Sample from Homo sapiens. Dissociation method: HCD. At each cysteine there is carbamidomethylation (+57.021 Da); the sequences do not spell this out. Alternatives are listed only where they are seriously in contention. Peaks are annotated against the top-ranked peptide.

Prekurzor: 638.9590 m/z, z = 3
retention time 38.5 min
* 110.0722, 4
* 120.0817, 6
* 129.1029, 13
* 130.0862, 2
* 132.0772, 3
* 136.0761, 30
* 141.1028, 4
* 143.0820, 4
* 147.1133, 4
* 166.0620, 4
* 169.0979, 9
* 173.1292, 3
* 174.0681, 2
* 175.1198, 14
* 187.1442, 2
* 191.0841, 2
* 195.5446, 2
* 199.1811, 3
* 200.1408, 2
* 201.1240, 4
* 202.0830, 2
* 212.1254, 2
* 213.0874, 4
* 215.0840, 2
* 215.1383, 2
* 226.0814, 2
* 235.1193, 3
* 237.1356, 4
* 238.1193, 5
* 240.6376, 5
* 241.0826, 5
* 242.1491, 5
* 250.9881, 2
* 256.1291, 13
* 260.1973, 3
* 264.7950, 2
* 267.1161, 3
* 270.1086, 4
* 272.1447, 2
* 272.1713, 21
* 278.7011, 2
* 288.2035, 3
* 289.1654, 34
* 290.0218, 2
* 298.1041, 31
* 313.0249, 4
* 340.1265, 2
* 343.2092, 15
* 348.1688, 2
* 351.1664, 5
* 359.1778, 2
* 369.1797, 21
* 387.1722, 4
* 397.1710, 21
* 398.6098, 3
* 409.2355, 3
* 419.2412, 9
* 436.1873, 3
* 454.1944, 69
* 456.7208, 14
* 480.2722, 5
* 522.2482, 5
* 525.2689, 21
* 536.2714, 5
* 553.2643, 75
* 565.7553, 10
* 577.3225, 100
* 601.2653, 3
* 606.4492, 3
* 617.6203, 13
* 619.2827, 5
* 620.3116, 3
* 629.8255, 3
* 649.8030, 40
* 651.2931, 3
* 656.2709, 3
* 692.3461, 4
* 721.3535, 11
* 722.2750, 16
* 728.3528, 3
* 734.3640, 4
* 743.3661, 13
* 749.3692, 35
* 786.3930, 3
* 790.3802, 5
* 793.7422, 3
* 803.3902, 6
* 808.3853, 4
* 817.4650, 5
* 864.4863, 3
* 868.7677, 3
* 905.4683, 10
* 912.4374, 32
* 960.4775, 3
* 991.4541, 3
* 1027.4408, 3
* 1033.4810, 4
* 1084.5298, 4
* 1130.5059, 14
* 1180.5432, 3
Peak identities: y1 at 175.1198 | y2 at 272.1713 | y3 at 343.2092 | y4 at 480.2722 | y4²⁺ at 240.6376 | y5 at 577.3225 | y5²⁺ at 289.1654 | y6 at 692.3461 | y7 at 749.3692 | y8 at 912.4374 | y8²⁺ at 456.7208 | y9²⁺ at 522.2482 | y10 at 1130.5059 | y10²⁺ at 565.7553 | y11²⁺ at 601.2653 | y12²⁺ at 649.8030 | b2-CH4SO at 241.0826 | b3-CH4SO at 298.1041 | b4-CH4SO at 397.1710 | b5-CH4SO at 454.1944 | b6-CH4SO at 553.2643 | b8-CH4SO at 721.3535 | b9-CH4SO at 808.3853 | p-CH4SO³⁺ at 617.6203 | internal PA-CO at 141.1028 | internal PA at 169.0979 | internal DP at 213.0874 | internal PH at 235.1193 | internal PAS-H2O at 238.1193 | internal PAS at 256.1291 | internal GDP at 270.1086 | internal PASM at 387.1722 | H immonium at 110.0722 | Y immonium at 136.0761
Proposed peptide: [+42.0106]-M[+15.9949]DGVGVPASMYGDPHAPR, 90%
Mods: acetylation on the N-terminus and oxidation on M1 | Elemental formula: C81H123N23O27S2 | Calculated monoisotopic mass: 1913.8400 Da | Error: +7.9 ppm | Intensity explained: 70% | Source protein: Homeobox protein Meis2 (MEIS2, O14770) | Position in protein: 14-31 | Organism: Homo sapiens | Residues the ladder does not order: M1-V6